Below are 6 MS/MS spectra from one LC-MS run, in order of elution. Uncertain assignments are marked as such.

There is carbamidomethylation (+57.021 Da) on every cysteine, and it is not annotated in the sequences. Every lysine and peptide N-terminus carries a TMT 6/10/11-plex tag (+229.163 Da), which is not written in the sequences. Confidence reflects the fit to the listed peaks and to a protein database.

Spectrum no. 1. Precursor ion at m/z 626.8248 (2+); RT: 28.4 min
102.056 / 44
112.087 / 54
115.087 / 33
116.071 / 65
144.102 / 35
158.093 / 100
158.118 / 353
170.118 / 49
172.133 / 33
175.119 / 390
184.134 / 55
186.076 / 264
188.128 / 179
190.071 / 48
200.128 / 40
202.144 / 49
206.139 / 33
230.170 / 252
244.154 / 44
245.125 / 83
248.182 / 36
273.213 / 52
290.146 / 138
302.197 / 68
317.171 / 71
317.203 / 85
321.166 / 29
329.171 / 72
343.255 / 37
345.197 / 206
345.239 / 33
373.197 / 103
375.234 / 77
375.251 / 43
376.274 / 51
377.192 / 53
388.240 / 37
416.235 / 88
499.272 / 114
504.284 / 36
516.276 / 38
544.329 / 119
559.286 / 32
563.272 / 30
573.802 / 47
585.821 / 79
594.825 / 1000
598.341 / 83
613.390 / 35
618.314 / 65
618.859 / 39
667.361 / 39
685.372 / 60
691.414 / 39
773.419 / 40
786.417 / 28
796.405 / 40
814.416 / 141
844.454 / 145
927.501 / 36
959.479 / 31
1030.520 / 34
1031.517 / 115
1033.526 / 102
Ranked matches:
1. DAM(ox)VSQ(deam)LSR (98%)
Mass error: +1.5 ppm | Bonds covered: 6 of 8 | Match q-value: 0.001 | Measured neutral mass: 1251.635 Da
Ions assigned:
112.087  Imm-R-NH3
158.093  y1-NH3+
175.119  y1+
230.170  intact tag
245.125  y2-NH3+
317.203  a1+
345.197  b1+
375.234  y3+
388.240  a2+
416.235  b2+
499.272  b3-CH4SO+
504.284  y4+
563.272  b3+
594.825  precursor-CH4SO++
598.341  b4-CH4SO+
618.314  precursor-NH3++
685.372  b5-CH4SO+
773.419  y7-CH4SO+
814.416  b6-CH4SO+
844.454  y8-CH4SO+
927.501  b7-CH4SO+

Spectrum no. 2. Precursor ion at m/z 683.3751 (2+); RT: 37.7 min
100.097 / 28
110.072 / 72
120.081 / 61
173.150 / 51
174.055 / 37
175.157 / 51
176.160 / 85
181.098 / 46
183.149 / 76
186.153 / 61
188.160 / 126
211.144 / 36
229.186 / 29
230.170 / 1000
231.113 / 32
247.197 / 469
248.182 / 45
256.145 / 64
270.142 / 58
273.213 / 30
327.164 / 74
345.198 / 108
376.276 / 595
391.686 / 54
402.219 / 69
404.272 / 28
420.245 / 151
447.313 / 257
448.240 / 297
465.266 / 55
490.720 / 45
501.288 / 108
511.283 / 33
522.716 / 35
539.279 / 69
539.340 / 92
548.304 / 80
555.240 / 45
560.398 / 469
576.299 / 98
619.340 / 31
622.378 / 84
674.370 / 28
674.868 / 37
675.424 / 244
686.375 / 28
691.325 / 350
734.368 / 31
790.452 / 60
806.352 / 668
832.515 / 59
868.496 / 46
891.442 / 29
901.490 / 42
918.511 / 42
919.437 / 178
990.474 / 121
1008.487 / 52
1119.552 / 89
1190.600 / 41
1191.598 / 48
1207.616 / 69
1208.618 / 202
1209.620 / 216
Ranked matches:
1. W(diox)QDDLAK (90%)
Mass error: +1.1 ppm | Bonds covered: 6 of 6 | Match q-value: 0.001 | Measured neutral mass: 1364.736 Da
Ions assigned:
230.170  intact tag
376.276  y1+
420.245  a1+
447.313  y2+
448.240  b1+
548.304  a2+
560.398  y3+
576.299  b2+
674.370  precursor-H2O++
674.868  precursor-NH3++
675.424  y4+
691.325  b3+
790.452  y5+
806.352  b4+
891.442  a5+
901.490  y6-NH3+
918.511  y6+
919.437  b5+
990.474  b6+

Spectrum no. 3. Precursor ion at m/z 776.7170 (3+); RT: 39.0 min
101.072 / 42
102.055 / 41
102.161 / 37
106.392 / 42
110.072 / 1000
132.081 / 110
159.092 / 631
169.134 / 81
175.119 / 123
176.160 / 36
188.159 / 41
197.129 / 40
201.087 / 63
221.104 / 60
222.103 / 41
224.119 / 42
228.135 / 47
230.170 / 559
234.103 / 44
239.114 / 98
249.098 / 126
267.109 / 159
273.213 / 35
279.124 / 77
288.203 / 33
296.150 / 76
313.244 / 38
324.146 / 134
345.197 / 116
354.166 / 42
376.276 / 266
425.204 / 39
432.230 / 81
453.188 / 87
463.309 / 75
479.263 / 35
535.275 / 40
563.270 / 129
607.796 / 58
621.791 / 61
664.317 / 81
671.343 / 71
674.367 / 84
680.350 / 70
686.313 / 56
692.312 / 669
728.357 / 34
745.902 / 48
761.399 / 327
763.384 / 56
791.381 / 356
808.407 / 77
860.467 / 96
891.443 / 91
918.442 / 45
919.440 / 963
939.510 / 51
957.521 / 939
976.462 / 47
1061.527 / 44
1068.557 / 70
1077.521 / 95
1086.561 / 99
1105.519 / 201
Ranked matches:
1. DSMEVQWHEPVSD(-h2o)GGSK (85%)
2. something else (15%)
Mass error: +1.5 ppm | Bonds covered: 14 of 16 | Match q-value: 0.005 | Measured neutral mass: 2327.129 Da
Ions assigned:
101.072  Imm-Q
102.055  Imm-E
110.072  Imm-H
159.092  Imm-W
169.134  internal PV-CO
197.129  internal PV
228.135  internal VQ
230.170  intact tag
239.114  internal HE-CO
249.098  internal HE-H2O
267.109  internal HE
296.150  internal WH-CO
324.146  internal WH
345.197  b1+
376.276  y1+
432.230  b2+
453.188  internal WHE
463.309  y2+
479.263  y8++
535.275  a3+
563.270  b3+
621.791  b8++
664.317  a4+
674.367  y5+
686.313  b9++
692.312  b4+
761.399  y6+
763.384  a5+
791.381  b5+
860.467  y7+
891.443  a6+
919.440  b6+
939.510  y8-H2O+
957.521  y8+
1068.557  y9-H2O+
1077.521  a7+
1086.561  y9+
1105.519  b7+

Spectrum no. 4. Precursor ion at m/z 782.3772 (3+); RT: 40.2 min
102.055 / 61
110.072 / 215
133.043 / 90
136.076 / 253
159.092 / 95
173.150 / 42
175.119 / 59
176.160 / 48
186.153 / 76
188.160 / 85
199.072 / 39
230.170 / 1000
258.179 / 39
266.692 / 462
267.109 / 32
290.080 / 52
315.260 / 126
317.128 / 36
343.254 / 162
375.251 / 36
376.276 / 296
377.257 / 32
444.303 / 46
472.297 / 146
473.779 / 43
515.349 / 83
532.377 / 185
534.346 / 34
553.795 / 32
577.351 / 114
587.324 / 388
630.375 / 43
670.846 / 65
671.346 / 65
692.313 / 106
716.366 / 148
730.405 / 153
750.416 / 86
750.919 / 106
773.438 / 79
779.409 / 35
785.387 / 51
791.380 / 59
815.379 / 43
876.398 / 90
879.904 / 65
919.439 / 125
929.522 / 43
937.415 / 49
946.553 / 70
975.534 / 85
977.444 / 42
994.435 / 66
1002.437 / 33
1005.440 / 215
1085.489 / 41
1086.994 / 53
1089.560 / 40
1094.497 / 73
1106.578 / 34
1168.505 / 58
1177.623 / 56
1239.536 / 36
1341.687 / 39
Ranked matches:
1. LEDECEYACGVE(me)DRK (85%)
2. something else (15%)
Mass error: +0.7 ppm | Bonds covered: 11 of 14 | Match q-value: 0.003 | Measured neutral mass: 2344.110 Da
Ions assigned:
102.055  Imm-E
133.043  Imm-C(cam)
136.076  Imm-Y
230.170  intact tag
258.179  y2-NH3++
266.692  y2++
290.080  internal EC
315.260  a1+
317.128  internal CGV
343.254  b1+
376.276  y1+
444.303  a2+
472.297  b2+
473.779  y6++
515.349  y2-NH3+
532.377  y2+
553.795  y7++
587.324  b3+
630.375  y3-NH3+
670.846  y9++
671.346  y9++ isotope
716.366  b4+
773.438  y4-NH3+
815.379  y11++
876.398  b5+
879.904  y12++
929.522  y6-NH3+
937.415  y13++
946.553  y6+
977.444  a6+
1005.440  b6+
1089.560  y7-NH3+
1106.578  y7+
1168.505  b7+
1177.623  y8+
1239.536  b8+

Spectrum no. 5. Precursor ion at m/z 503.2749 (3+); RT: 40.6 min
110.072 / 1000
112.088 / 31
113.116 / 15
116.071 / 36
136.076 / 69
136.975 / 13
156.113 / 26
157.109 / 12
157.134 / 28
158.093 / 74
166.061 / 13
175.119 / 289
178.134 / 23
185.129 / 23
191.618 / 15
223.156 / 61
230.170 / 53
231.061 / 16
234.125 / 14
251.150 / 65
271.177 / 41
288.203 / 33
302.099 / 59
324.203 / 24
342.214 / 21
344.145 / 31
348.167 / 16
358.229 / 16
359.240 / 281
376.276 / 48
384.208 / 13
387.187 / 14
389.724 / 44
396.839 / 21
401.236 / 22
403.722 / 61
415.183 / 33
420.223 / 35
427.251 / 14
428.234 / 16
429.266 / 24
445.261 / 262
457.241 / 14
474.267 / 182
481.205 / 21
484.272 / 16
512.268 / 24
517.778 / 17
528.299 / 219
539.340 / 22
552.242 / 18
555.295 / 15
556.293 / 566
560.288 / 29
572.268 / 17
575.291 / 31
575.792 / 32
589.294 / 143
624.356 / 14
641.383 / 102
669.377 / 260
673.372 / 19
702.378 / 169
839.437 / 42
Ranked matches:
1. D(-h2o)TQLHLDDALR (75%)
2. DT(-h2o)QLHLDDALR (10%)
Same sequence; the site is what is uncertain.
Measured neutral mass: 1506.803 Da
Ions assigned for the first candidate:
110.072  Imm-H
112.088  Imm-R-NH3
157.109  y1-H2O+
157.134  internal AL-CO
158.093  y1-NH3+
175.119  y1+
185.129  internal AL
223.156  internal LH-CO
230.170  intact tag
231.061  internal DD
251.150  internal LH
271.177  y2-NH3+
288.203  y2+
302.099  internal DDA
342.214  y3-NH3+
344.145  internal LDD
359.240  y3+
403.722  b5++
415.183  internal LDDA
420.223  y7++
428.234  b2+
457.241  y4-NH3+
474.267  y4+
481.205  internal HLDD
517.778  b7++
528.299  a3+
556.293  b3+
572.268  y5-NH3+
575.291  b8++
575.792  b8++ isotope
589.294  y5+
641.383  a4+
669.377  b4+
702.378  y6+
839.437  y7+

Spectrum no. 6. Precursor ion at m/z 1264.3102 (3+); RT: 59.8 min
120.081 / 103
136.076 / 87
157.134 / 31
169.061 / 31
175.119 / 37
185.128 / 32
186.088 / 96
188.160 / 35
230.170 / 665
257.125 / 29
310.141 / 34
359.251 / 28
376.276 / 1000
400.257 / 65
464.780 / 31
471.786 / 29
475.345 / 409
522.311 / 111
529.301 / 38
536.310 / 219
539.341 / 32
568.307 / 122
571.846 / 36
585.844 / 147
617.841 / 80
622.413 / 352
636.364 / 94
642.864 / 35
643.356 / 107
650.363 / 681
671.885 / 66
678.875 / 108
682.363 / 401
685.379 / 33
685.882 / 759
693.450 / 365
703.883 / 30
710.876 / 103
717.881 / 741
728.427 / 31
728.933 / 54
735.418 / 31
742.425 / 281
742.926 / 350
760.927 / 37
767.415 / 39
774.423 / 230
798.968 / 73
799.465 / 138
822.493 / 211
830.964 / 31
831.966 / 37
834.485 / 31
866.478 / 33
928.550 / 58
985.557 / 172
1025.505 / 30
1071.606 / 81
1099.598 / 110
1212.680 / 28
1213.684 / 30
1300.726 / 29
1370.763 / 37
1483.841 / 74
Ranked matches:
1. M(ox)KEE(me)EVEALLAGQEDSNGCINYEAFVK (30%)
2. M(ox)KE(me)EEVEALLAGQEDSNGCINYEAFVK (30%)
3. M(ox)KEEE(me)VEALLAGQEDSNGCINYEAFVK (30%)
Same sequence; the site is what is uncertain.
Measured neutral mass: 3789.909 Da
Ions assigned for the first candidate:
120.081  Imm-F
136.076  Imm-Y
157.134  internal AL-CO
185.128  internal AL
186.088  internal GQ
230.170  intact tag
257.125  internal AGQ
359.251  y1-NH3+
376.276  y1+
475.345  y2+
568.307  b5++
617.841  b6++
622.413  y3+
682.363  b7++
693.450  y4+
717.881  b8++
774.423  b9++
822.493  y5+
830.964  b10++
866.478  b11++
985.557  y6+
1071.606  b5-CH4SO+
1099.598  y7+
1212.680  y8+
1213.684  y8+ isotope
1370.763  b8-CH4SO+
1483.841  b9-CH4SO+

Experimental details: Organism(s): Mus musculus. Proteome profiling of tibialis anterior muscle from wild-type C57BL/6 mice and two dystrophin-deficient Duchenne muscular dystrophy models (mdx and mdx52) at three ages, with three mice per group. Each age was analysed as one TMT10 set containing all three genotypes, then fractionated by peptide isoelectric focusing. Experimental condition: strain: C57BL/6 background; material: tibialis anterior muscle; health: mixed: healthy and Duchenne muscular dystrophy models; time: 16 weeks of age; multiplexed genotypes: wild type, mdx, mdx52 (3 mice each); fraction: IEF fraction 29. Digestion of the proteins employed trypsin. These are HCD spectra acquired on Q Exactive.